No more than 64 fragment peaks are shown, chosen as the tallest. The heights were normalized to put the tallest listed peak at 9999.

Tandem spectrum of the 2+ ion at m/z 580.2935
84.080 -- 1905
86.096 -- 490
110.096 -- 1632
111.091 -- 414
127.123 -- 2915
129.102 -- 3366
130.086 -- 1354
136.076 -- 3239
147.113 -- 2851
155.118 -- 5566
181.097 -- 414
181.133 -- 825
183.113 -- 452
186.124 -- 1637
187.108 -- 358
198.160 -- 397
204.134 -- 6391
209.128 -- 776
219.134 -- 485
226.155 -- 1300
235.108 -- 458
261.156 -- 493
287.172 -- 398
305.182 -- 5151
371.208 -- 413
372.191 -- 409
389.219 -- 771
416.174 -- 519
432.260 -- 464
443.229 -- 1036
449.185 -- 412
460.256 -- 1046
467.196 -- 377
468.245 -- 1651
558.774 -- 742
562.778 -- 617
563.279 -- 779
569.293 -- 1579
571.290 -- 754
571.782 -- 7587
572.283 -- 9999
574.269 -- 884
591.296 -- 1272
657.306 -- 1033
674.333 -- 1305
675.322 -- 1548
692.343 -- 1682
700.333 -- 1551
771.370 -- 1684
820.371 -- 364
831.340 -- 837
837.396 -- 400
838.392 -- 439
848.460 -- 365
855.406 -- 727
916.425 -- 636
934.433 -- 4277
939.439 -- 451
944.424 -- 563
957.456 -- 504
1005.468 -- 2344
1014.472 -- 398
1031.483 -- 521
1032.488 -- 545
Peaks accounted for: 84.08: K-NH3 immonium, 127.12: a1, 129.10: y1-H2O, 130.09: y1-NH3, 136.08: Y immonium, 147.11: y1, 155.12: b1, 186.12: y2-H2O, 187.11: y2-NH3, 198.16: a2, 204.13: y2, 209.13: b2-NH3, 226.16: b2, 235.11: AY internal, 287.17: y3-H2O, 305.18: y3, 371.21: b3-H2O, 372.19: b3-NH3, 389.22: b3, 432.26: a4, 443.23: b4-NH3, 460.26: b4, 467.20: YAMT internal, 468.25: y4, 569.29: y5, 571.29: prec-H2O^2+, 571.78: prec-NH3^2+, 572.28: prec-NH3^2+ isotope, 574.27: b5-NH3, 591.30: b5, 674.33: b6-H2O, 675.32: b6-NH3, 692.34: b6, 700.33: y6, 771.37: y7, 837.40: b7-H2O, 855.41: b7, 916.43: y8-H2O, 934.43: y8, 1005.47: y9
Possible sequences:
1. (+26.02)-KAYAMTYTGK (very likely, 90%)
Modifications: an acetaldehyde adduct on the N-terminus | Monoisotopic mass: 1158.5743 Da | Explained intensity: 85% | Cleavages seen: 9 of 9 | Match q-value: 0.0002 | Stretches of unproven order: none

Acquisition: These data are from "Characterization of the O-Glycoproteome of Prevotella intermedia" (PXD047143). Sample species: Prevotella intermedia ATCC 25611 = DSM 20706. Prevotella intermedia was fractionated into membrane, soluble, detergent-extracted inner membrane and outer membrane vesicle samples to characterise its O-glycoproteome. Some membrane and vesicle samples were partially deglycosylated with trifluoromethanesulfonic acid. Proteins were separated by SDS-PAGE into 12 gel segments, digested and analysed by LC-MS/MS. The protease here was trypsin. Instrument of acquisition: Orbitrap Fusion Lumos.